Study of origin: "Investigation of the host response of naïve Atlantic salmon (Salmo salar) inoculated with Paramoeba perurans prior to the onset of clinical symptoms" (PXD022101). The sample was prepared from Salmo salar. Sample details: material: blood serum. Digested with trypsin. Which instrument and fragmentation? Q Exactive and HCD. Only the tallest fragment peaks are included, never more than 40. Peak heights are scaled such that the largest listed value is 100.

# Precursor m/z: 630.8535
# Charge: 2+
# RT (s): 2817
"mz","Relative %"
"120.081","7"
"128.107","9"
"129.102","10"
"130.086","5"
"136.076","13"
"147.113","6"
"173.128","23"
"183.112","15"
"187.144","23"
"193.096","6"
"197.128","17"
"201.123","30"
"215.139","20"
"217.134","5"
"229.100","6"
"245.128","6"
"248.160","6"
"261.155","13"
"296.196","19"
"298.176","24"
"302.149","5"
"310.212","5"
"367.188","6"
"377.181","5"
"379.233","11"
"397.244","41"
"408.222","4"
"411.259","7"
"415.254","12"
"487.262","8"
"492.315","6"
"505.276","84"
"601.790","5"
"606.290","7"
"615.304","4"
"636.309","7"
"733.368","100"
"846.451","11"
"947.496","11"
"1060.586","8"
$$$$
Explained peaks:
mz,ion
120.08,F immonium
129.10,y1-H2O
130.09,y1-NH3
147.11,y1
173.13,a2
183.11,b2-H2O
187.14,int(TI-CO)
197.13,int(TI-H2O)
201.12,b2
215.14,int(TI)
217.13,int(PF-CO)
229.10,int(PM)
245.13,int(PF)
261.16,y3
296.20,b3-H2O
302.15,int(PFG)
367.19,y7++
397.24,b4-H2O
408.22,y4
415.25,b4
505.28,y5
636.31,y6
733.37,y7
846.45,y8
947.50,y9
1060.59,y10
Rank 1: VTITIPMPFGGK - high, 99%
Chemical formula: C59H97N13O15S
Calculated monoisotopic mass: 1259.6948 Da
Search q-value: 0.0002
From protein: Apolipoprotein B-100 (LOC106571178, A0A1S3M854)
Observed mass: 1259.692 Da
Order not shown by the fragments: V1-T2